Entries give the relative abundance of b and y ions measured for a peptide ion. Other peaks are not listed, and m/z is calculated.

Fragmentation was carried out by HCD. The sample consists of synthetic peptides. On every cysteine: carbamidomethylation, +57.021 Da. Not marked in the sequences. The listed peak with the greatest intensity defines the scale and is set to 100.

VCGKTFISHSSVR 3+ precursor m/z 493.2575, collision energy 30
175.119 50 y_1
260.106 32 b_2
293.159 38 y_5²⁺
336.675 18 y_6²⁺
361.219 10 y_3
393.217 12 y_7²⁺
445.223 10 b_4
447.231 6 b_8²⁺
448.251 66 y_4
466.751 10 y_8²⁺
517.275 34 y_9²⁺
581.322 20 y_10²⁺
585.310 40 y_5
609.833 100 y_11²⁺
672.342 80 y_6
689.848 86 y_12²⁺
693.339 12 b_6
785.426 34 y_7
932.495 26 y_8
1033.542 20 y_9

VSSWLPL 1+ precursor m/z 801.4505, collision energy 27
187.108 2 b_2
229.155 74 y_2
342.239 22 y_3
460.219 30 b_4
573.303 100 b_5
670.356 4 b_6

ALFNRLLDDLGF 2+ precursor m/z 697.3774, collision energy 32
166.086 35 y_1
185.128 11 b_2
223.108 30 y_2
332.197 1 b_3
336.192 2 y_3
529.785 4 b_9²⁺
602.341 10 b_5
715.425 9 b_6
828.509 13 b_7
943.536 19 b_8
948.515 2 y_8
1058.563 100 b_9
1062.558 5 y_9
1171.647 19 b_10
1209.626 14 y_10
1228.668 19 b_11

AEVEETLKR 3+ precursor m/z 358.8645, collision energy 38
175.119 100 y_1
201.087 22 b_2
259.176 5 y_4²⁺
303.214 43 y_2
416.298 29 y_3
517.346 69 y_4
646.388 66 y_5
775.431 79 y_6

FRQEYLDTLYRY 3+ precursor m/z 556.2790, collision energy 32
182.081 4 y_1
281.143 7 b_4²⁺
304.177 7 b_2
307.668 2 y_4²⁺
338.182 20 y_2
358.192 1 y_5²⁺
362.674 9 b_5²⁺
419.216 2 b_6²⁺
432.235 7 b_3
501.246 89 y_3
527.254 3 b_8²⁺
561.278 87 b_4
614.330 48 y_4
715.377 61 y_5
724.341 100 b_5
743.378 2 b_11²⁺
830.404 84 y_6
837.425 22 b_6
943.488 14 y_7
952.452 31 b_7
1053.500 10 b_8

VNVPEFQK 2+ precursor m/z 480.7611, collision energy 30
147.113 4 y_1
214.119 90 b_2
275.171 5 y_2
313.187 8 b_3
324.671 7 y_5²⁺
422.240 15 y_3
551.282 7 y_4
648.335 100 y_5
747.404 24 y_6
861.446 12 y_7

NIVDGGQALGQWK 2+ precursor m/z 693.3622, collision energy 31
147.113 10 y_1
228.134 85 b_2
327.203 20 b_3
333.192 21 y_2
442.230 3 b_4
461.251 6 y_3
518.272 49 y_4
530.265 2 y_10²⁺
556.273 2 b_6
579.799 1 y_11²⁺
631.356 24 y_5
684.331 5 b_7
702.393 27 y_6
755.368 3 b_8
830.452 4 y_7
887.473 12 y_8
944.495 48 y_9
1059.522 85 y_10
1158.590 100 y_11

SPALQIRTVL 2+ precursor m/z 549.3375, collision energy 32
132.102 6 y_1
185.092 42 b_2
231.170 2 y_2
256.129 69 b_3
369.213 15 b_4
383.732 7 b_7²⁺
434.256 12 b_8²⁺
483.790 3 b_9²⁺
488.319 20 y_4
497.272 5 b_5
505.821 31 y_9²⁺
601.403 46 y_5
729.462 100 y_6
766.457 5 b_7
842.546 80 y_7
867.505 11 b_8
913.583 91 y_8
966.573 4 b_9
1010.636 4 y_9

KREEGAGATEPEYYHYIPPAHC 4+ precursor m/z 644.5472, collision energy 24
179.048 68 y_1
316.107 5 y_2
336.177 11 b_6²⁺
400.206 26 b_8²⁺
450.730 16 b_9²⁺
497.732 11 y_8²⁺
515.252 74 b_10²⁺
516.231 37 y_12³⁺
573.597 21 b_15³⁺
581.250 63 y_5
627.952 21 b_16³⁺
660.795 11 y_10²⁺
665.646 16 b_17³⁺
694.334 11 y_6
773.843 100 y_12²⁺
799.406 16 b_8
799.713 11 b_21³⁺
838.364 16 y_13²⁺
857.397 5 y_7
888.888 16 y_14²⁺
952.917 5 y_16²⁺
997.966 16 b_17²⁺
1029.496 5 b_10

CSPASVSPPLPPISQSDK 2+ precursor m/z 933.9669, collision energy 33
147.113 3 y_1
248.070 11 b_2
345.123 4 b_3
349.172 3 y_3
416.160 11 b_4
477.230 1 y_4
503.192 6 b_5
564.262 10 y_5
589.824 11 y_11²⁺
602.260 4 b_6
689.292 4 b_7
774.399 8 y_7
810.436 3 y_16²⁺
871.452 100 y_8
984.536 4 y_9
996.482 3 b_10
1081.589 14 y_10
1178.642 81 y_11
1265.674 34 y_12
1364.742 4 y_13
1451.774 3 y_14

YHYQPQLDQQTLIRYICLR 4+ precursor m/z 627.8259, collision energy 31
175.119 8 y_1
296.629 1 b_4²⁺
301.130 30 b_2
345.156 9 b_5²⁺
409.185 11 b_6²⁺
440.745 5 y_6²⁺
448.234 3 y_3
464.193 20 b_3
465.727 6 b_7²⁺
497.287 9 y_7²⁺
523.241 1 b_8²⁺
553.829 11 y_8²⁺
592.251 67 b_4
604.353 42 y_9²⁺
639.684 15 y_15³⁺
668.382 47 y_10²⁺
689.304 4 b_5
724.381 21 y_5
732.411 57 y_11²⁺
782.411 4 y_18³⁺
789.925 100 y_12²⁺
817.363 20 b_6
846.467 69 y_13²⁺
910.496 6 y_14²⁺
930.447 3 b_7
959.022 3 y_15²⁺
1045.474 2 b_8
1173.532 1 b_9

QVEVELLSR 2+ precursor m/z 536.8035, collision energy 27
175.119 7 y_1
228.134 22 b_2
262.151 32 y_2
357.177 8 b_3
358.719 6 y_6²⁺
375.235 37 y_3
423.240 2 y_7²⁺
456.245 2 b_4
488.319 49 y_4
617.362 99 y_5
716.430 48 y_6
845.473 100 y_7
944.541 8 y_8

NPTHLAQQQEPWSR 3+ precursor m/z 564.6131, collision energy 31
175.119 4 y_1
212.103 4 b_2
262.151 7 y_2
273.145 21 y_4²⁺
381.698 6 b_7²⁺
445.728 12 b_8²⁺
448.230 9 y_3
450.210 3 b_4
509.757 4 b_9²⁺
545.283 100 y_4
563.294 6 b_5
565.273 3 y_9²⁺
574.278 2 b_10²⁺
634.331 13 b_6
674.326 27 y_5
762.389 15 b_7
802.384 19 y_6
890.448 10 b_8
930.443 7 y_7

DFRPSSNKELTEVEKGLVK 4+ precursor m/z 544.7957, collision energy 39
147.113 100 y_1
246.181 30 y_2
263.103 7 b_2
272.694 6 y_5²⁺
359.265 8 y_3
386.750 8 y_7²⁺
416.287 48 y_4
419.204 51 b_3
501.795 13 y_9²⁺
531.254 28 b_9²⁺
544.382 33 y_5
558.337 7 y_10²⁺
587.796 13 b_10²⁺
603.289 16 b_5
622.858 6 y_11²⁺
644.334 13 b_17³⁺
673.424 33 y_6
690.321 22 b_6
772.493 15 y_7
804.363 34 b_7
816.897 4 b_14²⁺
901.535 11 y_8
932.458 7 b_8
1002.583 10 y_9
1061.501 9 b_9